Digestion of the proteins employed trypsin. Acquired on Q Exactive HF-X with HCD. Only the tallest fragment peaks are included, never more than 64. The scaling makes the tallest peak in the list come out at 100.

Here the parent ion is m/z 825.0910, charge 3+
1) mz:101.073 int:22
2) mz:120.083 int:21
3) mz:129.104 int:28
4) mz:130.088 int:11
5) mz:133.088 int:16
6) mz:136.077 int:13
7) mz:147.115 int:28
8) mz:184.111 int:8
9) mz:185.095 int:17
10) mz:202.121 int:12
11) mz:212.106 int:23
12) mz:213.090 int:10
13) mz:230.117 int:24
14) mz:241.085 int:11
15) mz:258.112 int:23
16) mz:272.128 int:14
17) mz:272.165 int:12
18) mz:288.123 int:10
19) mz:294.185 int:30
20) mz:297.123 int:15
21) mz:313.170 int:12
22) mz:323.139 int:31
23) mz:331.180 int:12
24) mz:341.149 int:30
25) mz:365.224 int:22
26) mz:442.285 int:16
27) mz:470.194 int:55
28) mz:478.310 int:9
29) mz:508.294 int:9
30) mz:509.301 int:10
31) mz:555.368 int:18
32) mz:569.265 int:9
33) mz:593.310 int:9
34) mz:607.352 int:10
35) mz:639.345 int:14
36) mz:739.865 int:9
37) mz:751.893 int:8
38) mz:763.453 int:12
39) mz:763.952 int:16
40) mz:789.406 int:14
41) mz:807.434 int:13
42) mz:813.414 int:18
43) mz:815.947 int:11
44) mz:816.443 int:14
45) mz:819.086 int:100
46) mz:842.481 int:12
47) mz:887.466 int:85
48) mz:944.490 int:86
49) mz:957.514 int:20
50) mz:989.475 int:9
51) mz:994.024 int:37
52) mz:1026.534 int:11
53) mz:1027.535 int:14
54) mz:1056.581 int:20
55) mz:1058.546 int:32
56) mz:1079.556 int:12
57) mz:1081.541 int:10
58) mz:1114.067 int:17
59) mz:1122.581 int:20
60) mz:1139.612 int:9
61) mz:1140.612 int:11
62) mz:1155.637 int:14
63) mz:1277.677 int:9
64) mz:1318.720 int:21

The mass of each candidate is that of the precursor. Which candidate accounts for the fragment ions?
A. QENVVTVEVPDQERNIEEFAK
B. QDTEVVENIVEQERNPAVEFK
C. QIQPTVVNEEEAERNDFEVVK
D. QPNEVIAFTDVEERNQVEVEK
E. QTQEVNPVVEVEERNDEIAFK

Option E, QTQEVNPVVEVEERNDEIAFK. The b and y ion matches total 3 for A, 2 for B, 1 for C, 1 for D and 13 for E.

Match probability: 0.99
Fragment ions:
| m/z | ion |
|---|---|
| 101.073 | a1 |
| 120.083 | Imm-F |
| 129.104 | y1-H2O |
| 130.088 | y1-NH3 |
| 147.115 | y1 |
| 202.121 | a2 |
| 212.106 | b2-H2O |
| 213.090 | b2-NH3 |
| 230.117 | b2 |
| 258.112 | int QE |
| 294.185 | y2 |
| 341.149 | b3-NH3 |
| 365.224 | y3 |
| 470.194 | b4-NH3 |
| 478.310 | y4 |
| 569.265 | b5-NH3 |
| 607.352 | y5 |
| 739.865 | y12²⁺ |
| 789.406 | y13²⁺ |
| 819.086 | p-H2O³⁺ |
| 887.466 | y15²⁺ |
| 944.490 | y16²⁺ |
| 989.475 | b17-H2O²⁺ |
| 994.024 | y17²⁺ |
| 1058.546 | y18²⁺ |
| 1081.541 | b19-H2O²⁺ |
| 1114.067 | y19-NH3²⁺ |
| 1122.581 | y19²⁺ |